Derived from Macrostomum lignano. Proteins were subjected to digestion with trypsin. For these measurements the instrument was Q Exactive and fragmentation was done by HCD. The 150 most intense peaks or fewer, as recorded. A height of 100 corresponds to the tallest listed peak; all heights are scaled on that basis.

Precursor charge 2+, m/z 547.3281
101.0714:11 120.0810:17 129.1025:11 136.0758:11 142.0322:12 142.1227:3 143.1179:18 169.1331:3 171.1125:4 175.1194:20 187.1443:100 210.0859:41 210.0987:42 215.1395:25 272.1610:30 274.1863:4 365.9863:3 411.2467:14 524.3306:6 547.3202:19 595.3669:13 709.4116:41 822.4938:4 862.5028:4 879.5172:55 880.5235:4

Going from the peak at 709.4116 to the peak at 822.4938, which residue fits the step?
The gap equals 113.0822 and corresponds to leucine or isoleucine (L/I), which has a residue mass of 113.0841.

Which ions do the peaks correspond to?
- 175.1194: y(1) +R
- 274.1863: y(2) +V
- 411.2467: y(3) +H
- 524.3306: y(4) +L
- 595.3669: y(5) +A
- 709.4116: y(6) +N
- 822.4938: y(7) +I
- 879.5172: y(8) +G
- 215.1395: b(2) +TL
- 272.1610: b(3) +G
- 187.1443: a(2)
- 143.1179: LG-CO internal
- 171.1125: LG internal
- 880.5235: y(8) isotope

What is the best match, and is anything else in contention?
TLGINALHVR
Chance of being right: 99%
Other possibilities: none found